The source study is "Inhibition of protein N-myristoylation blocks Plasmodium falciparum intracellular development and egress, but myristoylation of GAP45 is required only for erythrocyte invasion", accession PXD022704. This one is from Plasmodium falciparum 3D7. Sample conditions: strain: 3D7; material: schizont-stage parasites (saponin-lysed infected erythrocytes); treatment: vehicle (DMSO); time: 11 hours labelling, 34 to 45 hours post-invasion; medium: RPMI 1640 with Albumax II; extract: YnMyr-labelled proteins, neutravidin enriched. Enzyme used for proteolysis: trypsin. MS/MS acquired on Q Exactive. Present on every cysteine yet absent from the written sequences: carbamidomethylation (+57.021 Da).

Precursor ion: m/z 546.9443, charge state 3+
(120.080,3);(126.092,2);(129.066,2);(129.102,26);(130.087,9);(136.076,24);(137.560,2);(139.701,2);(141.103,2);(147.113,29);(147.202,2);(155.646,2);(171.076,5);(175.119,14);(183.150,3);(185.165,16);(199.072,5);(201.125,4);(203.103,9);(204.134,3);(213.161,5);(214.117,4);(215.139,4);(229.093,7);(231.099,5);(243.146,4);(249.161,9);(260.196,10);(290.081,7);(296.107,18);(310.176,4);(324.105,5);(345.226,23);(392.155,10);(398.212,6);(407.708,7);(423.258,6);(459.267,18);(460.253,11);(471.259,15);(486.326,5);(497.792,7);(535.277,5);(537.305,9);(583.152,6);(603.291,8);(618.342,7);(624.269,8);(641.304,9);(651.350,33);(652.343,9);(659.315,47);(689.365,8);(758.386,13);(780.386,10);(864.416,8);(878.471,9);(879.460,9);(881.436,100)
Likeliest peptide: KNVEMGVTENNYIK, probability 99%
Error: +1.7 ppm; Backbone bonds with an ion: 10 of 13; From protein: Glideosome associated protein with multiple membrane spans 2 (PF3D7_0423500, Q8IFN1); Measured neutral mass: 1637.811 Da; Order not shown by the fragments: K1-N2, V3-E4, M5-G6
Assignments: 129.102 [y1-H2O] | 130.087 [y1-NH3] | 136.076 [imm. Y] | 147.113 [y1] | 201.125 [internal VT] | 203.103 [internal TE-CO] | 214.117 [internal NV] | 229.093 [internal NN] | 231.099 [internal TE] | 243.146 [b2] | 260.196 [y2] | 392.155 [internal NNY] | 423.258 [y3] | 471.259 [b4] | 537.305 [y4] | 641.304 [b6-H2O] | 651.350 [y5] | 659.315 [b6] | 758.386 [b7] | 780.386 [y6] | 864.416 [y7-NH3] | 881.436 [y7]